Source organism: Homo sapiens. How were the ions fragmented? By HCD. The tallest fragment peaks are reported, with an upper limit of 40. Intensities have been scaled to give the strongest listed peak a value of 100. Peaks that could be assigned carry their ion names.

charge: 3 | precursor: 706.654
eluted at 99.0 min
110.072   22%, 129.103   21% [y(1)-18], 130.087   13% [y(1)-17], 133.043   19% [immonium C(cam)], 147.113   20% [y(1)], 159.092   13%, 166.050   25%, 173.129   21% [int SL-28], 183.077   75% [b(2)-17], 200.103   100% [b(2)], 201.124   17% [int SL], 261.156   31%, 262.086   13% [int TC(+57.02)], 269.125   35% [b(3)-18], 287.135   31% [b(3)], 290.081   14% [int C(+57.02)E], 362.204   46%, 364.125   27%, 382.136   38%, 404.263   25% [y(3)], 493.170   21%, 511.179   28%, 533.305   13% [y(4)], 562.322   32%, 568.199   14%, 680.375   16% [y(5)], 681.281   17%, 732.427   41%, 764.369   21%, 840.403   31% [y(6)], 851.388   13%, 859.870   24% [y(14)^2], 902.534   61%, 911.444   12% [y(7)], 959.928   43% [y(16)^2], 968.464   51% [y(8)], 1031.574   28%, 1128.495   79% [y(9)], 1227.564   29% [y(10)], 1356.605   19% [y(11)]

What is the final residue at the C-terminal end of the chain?
Lysine (K)

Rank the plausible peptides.
AQSLTTC(+57.02)EVC(+57.02)GAC(+57.02)FETRK 99%
Probable co-eluting peptide: EDHEGLGISITGGK, 2+, precursor 706.86. Ions: y(3) 261.156, y(4) 362.204, b(3) 382.136, b(4) 511.179, y(6) 562.322, b(5) 568.199, b(6) 681.281, y(8) 732.427, b(8) 851.388, y(10) 902.534, y(11) 1031.574